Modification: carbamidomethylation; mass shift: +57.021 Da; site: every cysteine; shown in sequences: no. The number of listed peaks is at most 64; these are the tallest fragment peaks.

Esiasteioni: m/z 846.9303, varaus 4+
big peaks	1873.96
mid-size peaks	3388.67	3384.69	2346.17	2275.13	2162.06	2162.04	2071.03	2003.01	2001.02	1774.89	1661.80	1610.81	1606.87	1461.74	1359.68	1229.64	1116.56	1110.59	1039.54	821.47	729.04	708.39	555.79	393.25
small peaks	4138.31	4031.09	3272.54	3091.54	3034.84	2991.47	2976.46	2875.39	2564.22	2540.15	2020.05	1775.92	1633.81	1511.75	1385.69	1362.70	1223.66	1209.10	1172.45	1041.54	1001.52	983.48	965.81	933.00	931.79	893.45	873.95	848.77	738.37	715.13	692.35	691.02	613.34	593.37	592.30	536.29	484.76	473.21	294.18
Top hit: RHLEEHVDVLMTSNIVQCLAAM[Oxidation]LDTVVFK - 0.99
PTMs: oxidation on M22
Calculated mass: 3383.7040 Da
Intensity explained: 63%
Backbone bonds with an ion: 15 of 28
Residues whose order the peaks leave open: R1-E4, E5-M11, T12-N14, T25-V26, F28-K29
Interpreted peaks:
1873.96 b16+
1661.80 b14+
1774.89 b15+
2162.04 b18+
2346.17 b20+
1039.54 y9+
708.39 y6+
3384.69 p+
821.47 y7+
1110.59 y10+
2275.13 b19+
1359.68 b11+
555.79 y10++
393.25 y3+
1610.81 y14+
692.35 y12++
1511.75 y13+
2564.22 b22+
294.18 y2+
536.29 b4+
592.30 b15+++
1223.66 y11+
3091.54 b27+
1209.10 b21++
2875.39 b25-H2O+
593.37 y5+
1001.52 b17++
484.76 y8++
473.21 int QCLA
1633.81 a14+

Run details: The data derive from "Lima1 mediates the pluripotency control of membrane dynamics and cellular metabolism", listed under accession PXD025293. Organism of origin: Mus musculus. The digest was prepared with trypsin. Tandem mass spectra were obtained on timsTOF Pro. Peaks come from MaxQuant's processed lists, in which most multiply charged fragments are given as 1+.